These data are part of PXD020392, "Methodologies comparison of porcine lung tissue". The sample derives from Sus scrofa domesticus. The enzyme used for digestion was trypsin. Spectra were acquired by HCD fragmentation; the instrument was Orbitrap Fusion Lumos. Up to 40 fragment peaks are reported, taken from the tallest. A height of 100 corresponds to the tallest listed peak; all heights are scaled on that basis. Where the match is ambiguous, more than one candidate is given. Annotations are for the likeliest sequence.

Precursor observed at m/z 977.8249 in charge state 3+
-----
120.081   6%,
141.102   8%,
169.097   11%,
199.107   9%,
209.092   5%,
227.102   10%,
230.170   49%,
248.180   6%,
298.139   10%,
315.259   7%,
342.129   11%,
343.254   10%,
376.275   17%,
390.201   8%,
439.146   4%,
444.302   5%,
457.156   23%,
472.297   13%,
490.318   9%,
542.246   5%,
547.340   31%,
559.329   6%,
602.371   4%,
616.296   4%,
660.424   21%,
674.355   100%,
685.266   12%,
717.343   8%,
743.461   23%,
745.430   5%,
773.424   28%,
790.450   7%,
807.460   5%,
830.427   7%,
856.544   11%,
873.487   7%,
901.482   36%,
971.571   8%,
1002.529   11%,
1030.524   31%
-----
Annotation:
m/z 376.275: y1 +K[+229.1629]
m/z 490.318: y2 +N
m/z 547.340: y3 +G
m/z 660.424: y4 +L
m/z 807.460: y5 +M[+15.9949]
m/z 343.254: b1 +[+229.1629]-I
m/z 472.297: b2 +E
m/z 559.329: b3 +S
m/z 674.355: b4 +D
m/z 773.424: b5 +V
m/z 901.482: b6 +Q
m/z 1030.524: b7 +E
m/z 743.461: y5-CH4SO
m/z 856.544: y6-CH4SO
m/z 971.571: y7-CH4SO
m/z 315.259: a1
m/z 444.302: a2
m/z 745.430: a5
m/z 873.487: a6
m/z 1002.529: a7
m/z 141.102: int PA-CO
m/z 169.097: int PA
m/z 199.107: int EP-CO
m/z 209.092: int EP-H2O
m/z 227.102: int EP
m/z 298.139: int EPA
m/z 342.129: int PED
m/z 457.156: int PEDD
m/z 685.266: int PEDDLD
m/z 230.170: intact tag
ID: [+229.1629]-IESDVQEPAEPEDDLDIM[+15.9949]LGNK[+229.1629]
P(correct): 99%
Modified residues: a TMT 6/10/11-plex tag on the N-terminus, oxidation on M18 and a TMT 6/10/11-plex tag on K22; Formula: C119[13C]8H205N27[15N]2O47S; Precursor error: +1.9 ppm; Intensity explained: 90%; Bonds covered: 12 of 21; Measured neutral mass: 2930.453 Da; Order not fixed by the main ion series: P8-I17